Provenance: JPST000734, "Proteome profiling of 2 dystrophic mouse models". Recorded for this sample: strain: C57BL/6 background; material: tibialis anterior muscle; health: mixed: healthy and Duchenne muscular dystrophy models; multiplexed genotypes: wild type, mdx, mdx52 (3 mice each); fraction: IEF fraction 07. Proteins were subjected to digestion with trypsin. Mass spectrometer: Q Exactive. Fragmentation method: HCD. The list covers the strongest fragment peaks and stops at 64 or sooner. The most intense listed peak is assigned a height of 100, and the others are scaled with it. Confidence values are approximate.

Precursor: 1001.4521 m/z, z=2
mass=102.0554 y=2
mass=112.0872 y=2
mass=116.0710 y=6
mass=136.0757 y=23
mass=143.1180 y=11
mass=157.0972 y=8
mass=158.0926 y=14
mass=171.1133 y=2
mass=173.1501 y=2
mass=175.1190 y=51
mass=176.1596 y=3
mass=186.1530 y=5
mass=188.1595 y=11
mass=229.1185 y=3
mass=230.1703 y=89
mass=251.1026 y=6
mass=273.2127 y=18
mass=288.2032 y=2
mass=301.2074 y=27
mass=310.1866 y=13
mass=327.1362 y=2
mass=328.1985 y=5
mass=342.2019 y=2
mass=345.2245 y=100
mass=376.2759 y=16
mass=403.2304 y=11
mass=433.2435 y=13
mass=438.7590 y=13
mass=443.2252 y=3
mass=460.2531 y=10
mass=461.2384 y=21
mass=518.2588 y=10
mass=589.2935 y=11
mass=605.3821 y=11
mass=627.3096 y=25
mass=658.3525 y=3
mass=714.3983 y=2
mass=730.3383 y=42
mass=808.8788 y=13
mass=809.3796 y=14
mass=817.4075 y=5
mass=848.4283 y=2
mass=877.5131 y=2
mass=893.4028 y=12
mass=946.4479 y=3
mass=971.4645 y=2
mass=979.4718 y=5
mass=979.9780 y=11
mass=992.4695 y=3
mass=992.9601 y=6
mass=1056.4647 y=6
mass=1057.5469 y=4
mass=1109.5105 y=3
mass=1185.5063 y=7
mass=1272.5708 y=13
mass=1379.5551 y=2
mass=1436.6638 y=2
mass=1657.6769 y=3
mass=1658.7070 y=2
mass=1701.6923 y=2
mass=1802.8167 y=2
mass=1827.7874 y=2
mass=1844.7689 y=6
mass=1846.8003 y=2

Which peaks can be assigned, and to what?
102.0554 -> imm(E) | 112.0872 -> imm(R-NH3) | 136.0757 -> imm(Y) | 143.1180 -> GI-CO internal | 158.0926 -> y1-NH3 | 171.1133 -> GI internal | 175.1190 -> y1 | 229.1185 -> EV internal | 230.1703 -> whole tag | 273.2127 -> a1 | 288.2032 -> y2 | 301.2074 -> b1 | 327.1362 -> YY internal | 328.1985 -> y3-NH3 | 345.2245 -> y3 | 433.2435 -> a2 | 443.2252 -> b2-H2O | 460.2531 -> y4 | 461.2384 -> b2 | 518.2588 -> b3 | 589.2935 -> y5 | 730.3383 -> b5 | 817.4075 -> y7 | 893.4028 -> b6 | 946.4479 -> y8 | 1056.4647 -> b7 | 1109.5105 -> y9 | 1185.5063 -> b8 | 1272.5708 -> y10 | 1657.6769 -> b12 | 1701.6923 -> y14 | 1827.7874 -> b14

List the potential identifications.
(tmt)-AC(cam)GPDYYEVEEDGIR
Match probability: 90%
Other contenders: none found

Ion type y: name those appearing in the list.
y1, y2, y3, y4, y5, y7, y8, y9, y10 and y14.